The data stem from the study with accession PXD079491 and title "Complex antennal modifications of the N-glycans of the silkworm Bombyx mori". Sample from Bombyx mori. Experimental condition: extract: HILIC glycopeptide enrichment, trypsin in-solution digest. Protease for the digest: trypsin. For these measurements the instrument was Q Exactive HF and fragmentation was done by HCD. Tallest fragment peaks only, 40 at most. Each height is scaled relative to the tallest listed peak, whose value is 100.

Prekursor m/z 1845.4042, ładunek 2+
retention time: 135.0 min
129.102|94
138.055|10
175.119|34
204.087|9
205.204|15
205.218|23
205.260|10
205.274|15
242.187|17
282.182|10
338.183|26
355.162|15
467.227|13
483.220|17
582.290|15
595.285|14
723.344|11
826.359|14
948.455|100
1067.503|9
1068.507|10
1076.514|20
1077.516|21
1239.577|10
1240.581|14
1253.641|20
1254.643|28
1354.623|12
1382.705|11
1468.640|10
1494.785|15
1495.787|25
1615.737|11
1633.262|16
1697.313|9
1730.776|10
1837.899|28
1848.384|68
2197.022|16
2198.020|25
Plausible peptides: {"VSLKPEQQVEDQLPLEQNFNNYQPQQQEYR": "good"}
Monoisotopic mass: 3688.7758 Da
Error: +4.9 ppm
Share of listed intensity explained: 48%
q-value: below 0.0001
Residues the ladder does not order: V1-D11, Q12-L13, P14-N21, P24-Q25
Peak annotations:
y(7): 948.46
y(1): 175.12
b(11) isotope: 1254.64
y(2): 338.18
b(13) isotope: 1495.79
y(8) isotope: 1077.52
b(11): 1253.64
y(8): 1076.51
internal-PEQQ: 483.22
internal-PEQ: 355.16
b(13): 1494.79
internal-PEQQV: 582.29
y(9) isotope: 1240.58
y(4): 595.29
y(3): 467.23
y(5): 723.34
b(3)-H2O: 282.18
y(9): 1239.58